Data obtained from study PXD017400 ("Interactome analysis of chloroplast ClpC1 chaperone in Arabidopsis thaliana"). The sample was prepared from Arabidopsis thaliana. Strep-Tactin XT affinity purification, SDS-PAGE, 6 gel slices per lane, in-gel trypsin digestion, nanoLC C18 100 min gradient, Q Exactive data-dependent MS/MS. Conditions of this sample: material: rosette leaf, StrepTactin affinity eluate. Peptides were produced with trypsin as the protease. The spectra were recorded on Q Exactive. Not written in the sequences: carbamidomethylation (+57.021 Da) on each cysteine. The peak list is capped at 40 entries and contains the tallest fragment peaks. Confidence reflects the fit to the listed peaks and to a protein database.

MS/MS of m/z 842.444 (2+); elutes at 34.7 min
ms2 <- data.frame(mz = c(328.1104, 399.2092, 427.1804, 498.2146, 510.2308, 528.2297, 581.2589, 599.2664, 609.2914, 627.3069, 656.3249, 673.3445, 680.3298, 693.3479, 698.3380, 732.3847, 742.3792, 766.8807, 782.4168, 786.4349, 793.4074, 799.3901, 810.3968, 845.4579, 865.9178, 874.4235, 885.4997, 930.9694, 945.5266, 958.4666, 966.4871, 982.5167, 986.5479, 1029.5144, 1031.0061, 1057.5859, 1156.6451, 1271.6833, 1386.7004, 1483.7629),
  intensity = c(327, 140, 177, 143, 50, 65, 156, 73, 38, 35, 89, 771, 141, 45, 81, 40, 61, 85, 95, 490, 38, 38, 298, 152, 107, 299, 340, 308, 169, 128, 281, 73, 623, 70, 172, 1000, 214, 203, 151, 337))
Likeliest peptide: VTPDDVATVIPNCLR(me) [fairly high]
Molecular formula: C72H122N20O24S | Share of listed intensity explained: 61% | Bonds covered: 9 of 14 | Precursor neutral mass: 1682.873 Da | Order not shown by the fragments: V1-T2, P11-R15
Annotation: int(PDDV) (427.1804), b5 (528.2297), int(PDDVAT) (599.2664), b6-H2O (609.2914), b6 (627.3069), y5-NH3 (656.3249), y5 (673.3445), b7-H2O (680.3298), b7 (698.3380), y13++ (742.3792), y6 (786.4349), b8 (799.3901), y7 (885.4997), y8 (986.5479), y9 (1057.5859), y10 (1156.6451), y11 (1271.6833), y12 (1386.7004), y13 (1483.7629)